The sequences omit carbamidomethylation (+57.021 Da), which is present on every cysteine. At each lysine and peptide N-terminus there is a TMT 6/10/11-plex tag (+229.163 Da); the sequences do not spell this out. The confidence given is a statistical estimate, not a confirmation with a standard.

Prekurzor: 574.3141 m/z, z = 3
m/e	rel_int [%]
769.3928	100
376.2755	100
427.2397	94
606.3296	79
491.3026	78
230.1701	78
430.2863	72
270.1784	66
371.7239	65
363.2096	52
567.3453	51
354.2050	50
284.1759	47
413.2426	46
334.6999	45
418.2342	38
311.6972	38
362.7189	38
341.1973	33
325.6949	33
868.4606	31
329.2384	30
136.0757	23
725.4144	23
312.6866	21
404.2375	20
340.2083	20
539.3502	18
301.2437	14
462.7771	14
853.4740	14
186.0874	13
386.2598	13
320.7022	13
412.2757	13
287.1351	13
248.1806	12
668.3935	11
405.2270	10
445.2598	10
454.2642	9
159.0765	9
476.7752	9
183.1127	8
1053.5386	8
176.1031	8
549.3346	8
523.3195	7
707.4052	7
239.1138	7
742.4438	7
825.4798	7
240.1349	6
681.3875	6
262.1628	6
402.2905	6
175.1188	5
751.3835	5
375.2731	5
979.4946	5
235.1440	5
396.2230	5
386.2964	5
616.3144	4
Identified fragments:
  376.2755 y1+
  491.3026 y2+
  606.3296 y3+
  769.3928 y4+
  868.4606 y5+
  1053.5386 y7+
  329.2384 b1+
  430.2863 b2+
  567.3453 b3+
  284.1759 b3++
  668.3935 b4+
  334.6999 b4++
  725.4144 b5+
  363.2096 b5++
  853.4740 b6+
  427.2397 b6++
  476.7752 b7++
  751.3835 y4-H2O+
  979.4946 y6-NH3+
  412.2757 b2-H2O+
  549.3346 b3-H2O+
  325.6949 b4-H2O++
  707.4052 b5-H2O+
  354.2050 b5-H2O++
  418.2342 b6-H2O++
  301.2437 a1+
  402.2905 a2+
  539.3502 a3+
  825.4798 a6+
  159.0765 int. TG
  186.0874 int. GQ
  239.1138 int. TH
  287.1351 int. TGQ
  136.0757 immonium Y
  230.1701 intact tag
Ranked matches:
#1 VTHTGQVYDDK (near certain, 99%)
Mods: only the fixed ones; Chemical formula: C70[13C]8H123N17[15N]2O24; Error: +0.4 ppm; Share of listed intensity explained: 70%; Protein match: NADH dehydrogenase [ubiquinone] iron-sulfur protein 6, mitochondrial (NDUFS6, O75380); Position in protein: 39-49; Taxon: Homo sapiens; Observed mass: 1719.920 Da

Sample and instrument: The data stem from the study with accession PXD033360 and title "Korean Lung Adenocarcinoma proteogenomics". Species sampled: Homo sapiens. Recorded for this sample: material: lung tissue; clinical group: never-smoker lung adenocarcinoma without EGFR or ALK alteration; extract: tryptic peptides, high-pH reversed-phase fraction, global proteome; fraction: 9. Digestion: trypsin. The instrument was Q Exactive, and the fragmentation method was HCD.